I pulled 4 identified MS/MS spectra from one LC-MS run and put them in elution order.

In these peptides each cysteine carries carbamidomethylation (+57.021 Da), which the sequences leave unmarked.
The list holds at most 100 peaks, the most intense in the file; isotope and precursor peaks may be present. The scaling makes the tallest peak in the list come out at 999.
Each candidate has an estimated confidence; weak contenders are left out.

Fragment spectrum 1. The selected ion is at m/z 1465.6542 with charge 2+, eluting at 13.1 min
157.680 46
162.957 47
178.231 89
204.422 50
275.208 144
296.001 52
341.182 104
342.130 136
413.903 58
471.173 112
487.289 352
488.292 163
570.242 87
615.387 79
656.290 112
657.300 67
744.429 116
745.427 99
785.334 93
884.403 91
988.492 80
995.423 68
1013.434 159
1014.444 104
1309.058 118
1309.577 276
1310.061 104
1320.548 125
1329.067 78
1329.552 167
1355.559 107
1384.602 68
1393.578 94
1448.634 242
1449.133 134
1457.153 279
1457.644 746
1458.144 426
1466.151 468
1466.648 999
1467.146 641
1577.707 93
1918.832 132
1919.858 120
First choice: EGKPEDEVEPEDEEKSDEDEKPDKK 0.90
Mods: none | Backbone bonds with an ion: 9 of 24 | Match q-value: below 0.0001
Labelled peaks: 275.208 y2 +KK, 487.289 y4 +PD, 615.387 y5 +K, 744.429 y6 +E, 988.492 y8 +ED, 656.290 b6, 785.334 b7 +E, 884.403 b8 +V, 1013.434 b9 +E, 995.423 b9-H2O, 1457.153 precursor-NH3(2+), 341.182 internal-KPD, 342.130 internal-PED, 471.173 internal-PEDE, 570.242 internal-PEDEV, 488.292 y4 13C, 745.427 y6 13C, 1014.444 b9 13C, 1457.644 precursor-NH3(2+) 13C, 1458.144 precursor-NH3(2+) 13C2

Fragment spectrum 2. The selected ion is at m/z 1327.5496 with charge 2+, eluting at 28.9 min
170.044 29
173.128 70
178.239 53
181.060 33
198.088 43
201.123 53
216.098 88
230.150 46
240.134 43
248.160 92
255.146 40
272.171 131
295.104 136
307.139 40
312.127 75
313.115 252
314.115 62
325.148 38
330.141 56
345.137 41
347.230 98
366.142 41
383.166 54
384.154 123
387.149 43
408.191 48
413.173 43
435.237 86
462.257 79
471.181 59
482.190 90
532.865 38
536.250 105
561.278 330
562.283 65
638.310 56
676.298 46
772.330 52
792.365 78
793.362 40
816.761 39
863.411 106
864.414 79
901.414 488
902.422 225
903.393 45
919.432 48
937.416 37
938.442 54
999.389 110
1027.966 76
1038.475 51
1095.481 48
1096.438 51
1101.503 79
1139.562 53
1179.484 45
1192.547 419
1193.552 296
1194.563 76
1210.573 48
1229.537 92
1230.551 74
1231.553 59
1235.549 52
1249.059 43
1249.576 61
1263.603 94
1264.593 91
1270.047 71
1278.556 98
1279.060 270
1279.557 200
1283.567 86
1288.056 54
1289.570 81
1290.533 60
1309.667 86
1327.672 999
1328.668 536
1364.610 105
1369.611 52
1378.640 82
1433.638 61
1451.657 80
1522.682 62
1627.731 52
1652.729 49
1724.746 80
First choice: TVMSGENADEASTAPGHPQDGS[Phospho]YPR 0.99
Mods: phosphorylation on S22 | Backbone bonds with an ion: 5 of 24 | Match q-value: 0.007
Labelled peaks: 272.171 y2 +PR, 435.237 y3 +Y, 999.389 y8, 1290.533 y11 +PGH, 201.123 b2 +TV, 255.146 y2-NH3, 561.278 y5-H3PO4, 676.298 y6-H3PO4, 901.414 y8-H3PO4, 1038.475 y9-H3PO4, 1095.481 y10-H3PO4, 1192.547 y11-H3PO4, 1451.657 y14-H3PO4, 1522.682 y15-H3PO4, 772.330 b8-H2O, 173.128 a2, 1278.556 precursor-H3PO4(2+), 387.149 internal-ADEA, 562.283 y5-H3PO4 13C, 902.422 y8-H3PO4 13C, 1193.552 y11-H3PO4 13C, 1194.563 y11-H3PO4 13C2, 1279.060 precursor-H3PO4(2+) 13C, 1279.557 precursor-H3PO4(2+) 13C2

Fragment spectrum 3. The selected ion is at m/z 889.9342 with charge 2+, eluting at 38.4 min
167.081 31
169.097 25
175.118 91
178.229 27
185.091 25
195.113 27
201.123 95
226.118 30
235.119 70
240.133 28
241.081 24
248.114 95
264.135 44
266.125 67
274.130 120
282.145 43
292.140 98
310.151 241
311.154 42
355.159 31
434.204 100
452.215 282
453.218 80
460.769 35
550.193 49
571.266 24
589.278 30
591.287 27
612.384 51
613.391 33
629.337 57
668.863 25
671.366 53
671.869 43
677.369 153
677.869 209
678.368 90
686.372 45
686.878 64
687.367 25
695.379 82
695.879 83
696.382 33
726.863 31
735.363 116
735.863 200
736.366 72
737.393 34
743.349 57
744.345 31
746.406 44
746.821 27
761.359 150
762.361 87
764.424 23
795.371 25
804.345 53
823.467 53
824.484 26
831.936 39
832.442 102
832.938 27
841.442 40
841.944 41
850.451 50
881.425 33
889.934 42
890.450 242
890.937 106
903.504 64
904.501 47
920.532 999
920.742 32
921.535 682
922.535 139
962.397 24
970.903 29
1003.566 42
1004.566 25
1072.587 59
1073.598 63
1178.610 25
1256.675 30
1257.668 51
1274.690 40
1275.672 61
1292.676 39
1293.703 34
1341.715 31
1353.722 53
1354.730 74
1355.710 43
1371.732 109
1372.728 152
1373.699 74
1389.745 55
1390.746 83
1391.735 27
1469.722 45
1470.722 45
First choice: ATHPPSST[Phospho]PPNPLLNR 0.95
Mods: phosphorylation on T8 | Backbone bonds with an ion: 5 of 15
Labelled peaks: 175.118 y1 +R, 612.384 y5, 920.532 y8 +PPN, 460.769 y8(2+), 1469.722 y13, 735.363 y13(2+), 310.151 b3 +ATH, 591.287 b6 +PPS, 903.504 y8-NH3, 1003.566 y9-H3PO4, 1274.690 y12-H3PO4, 1371.732 y13-H3PO4, 686.372 y13-H3PO4(2+), 795.371 y14-NH3(2+), 292.140 b3-H2O, 761.359 b8-H3PO4, 881.425 precursor-NH3(2+), 889.934 precursor(2+), 264.135 internal-PPS-H2O, 282.145 internal-PPS, 550.193 internal-PPSST[Phospho], 311.154 b3 13C, 613.391 y5 13C, 686.878 y13-H3PO4(2+) 13C, 735.863 y13(2+) 13C, 736.366 y13(2+) 13C2, 762.361 b8-H3PO4 13C, 904.501 y8-NH3 13C, 921.535 y8 13C, 922.535 y8 13C2, 1004.566 y9-H3PO4 13C, 1372.728 y13-H3PO4 13C, 1470.722 y13 13C

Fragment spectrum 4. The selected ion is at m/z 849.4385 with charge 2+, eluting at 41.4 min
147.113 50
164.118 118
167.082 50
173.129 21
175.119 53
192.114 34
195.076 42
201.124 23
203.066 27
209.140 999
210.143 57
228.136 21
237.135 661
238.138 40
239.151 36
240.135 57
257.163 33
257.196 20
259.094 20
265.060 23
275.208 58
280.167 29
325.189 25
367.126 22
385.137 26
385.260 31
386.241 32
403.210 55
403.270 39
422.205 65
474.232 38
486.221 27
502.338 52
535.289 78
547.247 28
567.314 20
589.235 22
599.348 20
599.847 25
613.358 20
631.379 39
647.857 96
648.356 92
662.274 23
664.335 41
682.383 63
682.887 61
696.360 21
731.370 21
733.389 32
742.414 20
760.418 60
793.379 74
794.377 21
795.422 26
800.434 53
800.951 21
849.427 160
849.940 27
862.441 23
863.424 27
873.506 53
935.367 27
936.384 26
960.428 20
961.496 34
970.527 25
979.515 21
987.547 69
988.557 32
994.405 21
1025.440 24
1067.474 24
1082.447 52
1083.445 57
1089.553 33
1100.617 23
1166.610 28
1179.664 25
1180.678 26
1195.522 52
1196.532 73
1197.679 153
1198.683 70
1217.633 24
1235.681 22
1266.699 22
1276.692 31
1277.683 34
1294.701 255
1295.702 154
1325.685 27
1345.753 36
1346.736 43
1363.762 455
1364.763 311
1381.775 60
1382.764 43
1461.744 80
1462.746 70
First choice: HVPS[Phospho]PLNLEEVQKK 0.99
Mods: phosphorylation on S4 | Backbone bonds with an ion: 11 of 13 | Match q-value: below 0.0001
Labelled peaks: 147.113 y1 +K, 275.208 y2 +K, 403.270 y3 +Q, 502.338 y4 +V, 631.379 y5 +E, 760.418 y6 +E, 873.506 y7 +L, 987.547 y8 +N, 1100.617 y9 +L, 1197.679 y10 +P, 599.348 y10(2+), 1461.744 y12 +PS[Phospho], 731.370 y12(2+), 237.135 b2 +HV, 1067.474 b9, 1196.532 b10 +E, 257.196 y2-H2O, 386.241 y3-NH3, 613.358 y5-H2O, 742.414 y6-H2O, 970.527 y8-NH3, 1179.664 y10-H2O, 1180.678 y10-NH3, 1266.699 y11-H3PO4, 1363.762 y12-H3PO4, 682.383 y12-H3PO4(2+), 403.210 b4-H3PO4, 1325.685 b12-H3PO4, 209.140 a2, 800.434 precursor-H3PO4(2+), 228.136 internal-LN, 257.163 internal-QK, 259.094 internal-EE, 265.060 internal-PS[Phospho], 325.189 internal-PLN, 486.221 internal-NLEE, 567.314 internal-PLNLE, 589.235 internal-PS[Phospho]PLN, 696.360 internal-PLNLEE, 210.143 a2 13C, 238.138 b2 13C, 599.847 y10(2+) 13C, 682.887 y12-H3PO4(2+) 13C, 988.557 y8 13C, 1198.683 y10 13C, 1364.763 y12-H3PO4 13C, 1462.746 y12 13C
Probable second peptide in the scan: EGDTVIFASDDEQDR/2 at m/z 848.87, with 175.119 y1, 547.247 y4, 662.274 y5, 935.367 y8, 1195.522 y10

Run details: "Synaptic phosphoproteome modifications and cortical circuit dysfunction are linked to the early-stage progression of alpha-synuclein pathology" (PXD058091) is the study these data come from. organism=Mus musculus. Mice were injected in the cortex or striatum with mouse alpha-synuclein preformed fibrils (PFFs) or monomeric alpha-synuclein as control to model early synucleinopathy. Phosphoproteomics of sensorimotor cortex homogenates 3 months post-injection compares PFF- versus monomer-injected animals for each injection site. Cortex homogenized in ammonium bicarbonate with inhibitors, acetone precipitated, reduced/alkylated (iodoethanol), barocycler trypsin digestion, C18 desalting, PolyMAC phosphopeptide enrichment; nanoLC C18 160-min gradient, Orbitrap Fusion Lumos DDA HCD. Recorded for this sample: strain: C57; material: sensorimotor cortex homogenate; treatment: alpha-synuclein preformed fibrils; time: 3 months post-injection; extract: phosphopeptide enrichment (PolyMAC). Cleavage enzyme: trypsin. Acquired on Orbitrap Fusion Lumos with HCD.